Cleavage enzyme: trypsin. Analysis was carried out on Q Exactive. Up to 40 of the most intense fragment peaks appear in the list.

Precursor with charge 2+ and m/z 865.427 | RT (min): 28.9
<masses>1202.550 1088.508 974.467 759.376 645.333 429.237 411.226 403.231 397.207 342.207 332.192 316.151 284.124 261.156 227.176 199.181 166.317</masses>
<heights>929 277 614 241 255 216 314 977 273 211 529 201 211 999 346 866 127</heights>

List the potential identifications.
#1 IIDSVNNSQNNQAAGGK	confident

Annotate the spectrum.
y3 +GGK 261.156, y4 +A 332.192, y5 +A 403.231, y7 +NQ 645.333, y8 +N 759.376, y10 +SQ 974.467, y11 +N 1088.508, y12 +N 1202.550, b2 +II 227.176, b3 +D 342.207, b4 +S 429.237, b4-18 411.226, a2 199.181, int. IDS 316.151